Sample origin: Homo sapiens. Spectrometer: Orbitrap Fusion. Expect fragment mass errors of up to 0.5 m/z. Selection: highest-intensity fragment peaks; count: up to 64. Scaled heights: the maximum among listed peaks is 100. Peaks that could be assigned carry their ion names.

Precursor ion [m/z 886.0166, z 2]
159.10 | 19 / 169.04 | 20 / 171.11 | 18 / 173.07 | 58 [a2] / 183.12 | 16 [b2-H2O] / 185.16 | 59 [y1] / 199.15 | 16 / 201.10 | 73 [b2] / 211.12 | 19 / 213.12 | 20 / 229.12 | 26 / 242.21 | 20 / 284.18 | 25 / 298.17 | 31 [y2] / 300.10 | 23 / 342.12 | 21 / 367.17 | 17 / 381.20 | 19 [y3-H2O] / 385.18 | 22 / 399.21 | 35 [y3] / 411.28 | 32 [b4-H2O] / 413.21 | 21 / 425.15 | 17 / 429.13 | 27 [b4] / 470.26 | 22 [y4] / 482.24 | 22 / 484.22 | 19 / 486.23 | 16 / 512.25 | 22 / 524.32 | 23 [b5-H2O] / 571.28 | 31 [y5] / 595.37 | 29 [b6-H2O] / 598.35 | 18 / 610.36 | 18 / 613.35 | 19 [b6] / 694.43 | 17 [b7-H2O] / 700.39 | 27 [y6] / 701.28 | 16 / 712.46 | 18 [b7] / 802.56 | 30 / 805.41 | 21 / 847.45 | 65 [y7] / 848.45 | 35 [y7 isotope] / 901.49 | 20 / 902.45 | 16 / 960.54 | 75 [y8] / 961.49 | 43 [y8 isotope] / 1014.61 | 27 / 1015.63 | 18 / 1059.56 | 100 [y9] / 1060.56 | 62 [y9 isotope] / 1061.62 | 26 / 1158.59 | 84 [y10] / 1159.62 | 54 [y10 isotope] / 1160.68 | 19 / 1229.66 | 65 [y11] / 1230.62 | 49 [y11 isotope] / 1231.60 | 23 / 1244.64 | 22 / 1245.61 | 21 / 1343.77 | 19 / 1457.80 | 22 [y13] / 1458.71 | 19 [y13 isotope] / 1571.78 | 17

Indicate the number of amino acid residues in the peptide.
It has 16 residues.

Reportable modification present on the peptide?
Yes, namely a heavy SILAC label on R16.

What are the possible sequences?
1. TVLDLAVVLFETATLR(+10.01) (99%)